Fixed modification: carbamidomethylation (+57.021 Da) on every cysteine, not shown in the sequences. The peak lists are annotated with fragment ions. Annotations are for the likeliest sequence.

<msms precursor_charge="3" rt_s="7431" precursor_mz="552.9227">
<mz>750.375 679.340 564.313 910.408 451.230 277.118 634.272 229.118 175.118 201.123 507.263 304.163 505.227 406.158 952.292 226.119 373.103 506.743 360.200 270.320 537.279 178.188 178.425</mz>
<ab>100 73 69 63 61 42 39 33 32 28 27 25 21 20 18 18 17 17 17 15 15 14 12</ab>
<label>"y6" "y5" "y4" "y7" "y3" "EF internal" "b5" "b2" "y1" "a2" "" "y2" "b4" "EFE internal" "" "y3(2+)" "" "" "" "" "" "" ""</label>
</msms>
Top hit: VEFEELCADLFER
Confidence in the match: very strong
Calculated monoisotopic mass: 1655.7501 Da
Matched intensity: 80%
Cleavages seen: 10 of 12
Taxon: Homo sapiens
Observed mass: 1655.746 Da
Residues the ladder does not order: V1-E2, F3-E4

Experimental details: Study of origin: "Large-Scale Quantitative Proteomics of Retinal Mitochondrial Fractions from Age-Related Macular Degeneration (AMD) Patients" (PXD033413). The biological material was derived from Homo sapiens. Sample details: material: retinal pigment epithelium, organelle-enriched fraction; clinical group: early AMD (Minnesota Grading System stage 2). Digestion protease: trypsin. Spectrometer: Orbitrap Fusion Lumos.